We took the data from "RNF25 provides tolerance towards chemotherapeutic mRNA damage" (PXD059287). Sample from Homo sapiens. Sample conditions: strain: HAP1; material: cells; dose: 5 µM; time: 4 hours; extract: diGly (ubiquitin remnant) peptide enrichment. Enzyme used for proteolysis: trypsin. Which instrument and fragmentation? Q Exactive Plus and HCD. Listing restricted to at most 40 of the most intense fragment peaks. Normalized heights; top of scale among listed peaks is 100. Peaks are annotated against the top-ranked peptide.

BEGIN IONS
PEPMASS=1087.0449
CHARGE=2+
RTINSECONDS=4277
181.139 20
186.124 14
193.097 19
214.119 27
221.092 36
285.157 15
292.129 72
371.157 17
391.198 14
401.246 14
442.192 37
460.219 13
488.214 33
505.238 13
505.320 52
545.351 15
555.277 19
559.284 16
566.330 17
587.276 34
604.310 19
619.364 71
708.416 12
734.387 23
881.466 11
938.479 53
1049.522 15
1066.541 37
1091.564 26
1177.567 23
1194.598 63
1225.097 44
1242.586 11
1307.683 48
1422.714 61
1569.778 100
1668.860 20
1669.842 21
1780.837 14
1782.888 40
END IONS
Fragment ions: y13 (1569.78), b3 (292.13), y5 (619.36), y10 (1194.60), y12 (1422.71), y8 (938.48), y4 (505.32), y11 (1307.68), y15 (1782.89), y9 (1066.54), b2 (221.09), b5-NH3 (488.21), int(VN) (214.12), y10-NH3 (1177.57), y6 (734.39), y14 (1668.86), y1 (181.14), b6 (604.31), a2 (193.10), y9-NH3 (1049.52), int(AVN) (285.16), int(VN-CO) (186.12), b4 (391.20), b5 (505.24), y7 (881.47)
Suggested sequence: GYAVNVFDIQQGFDNPQVR[+6.0201] 99%
Modified residues: a heavy SILAC label on R19 | Chemical formula: C91[13C]6H143N27O30 | Monoisotopic mass: 2172.0695 Da | Cleavages seen: 15 of 18 | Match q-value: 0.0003 | Residues the ladder does not order: G1-Y2, P16-V18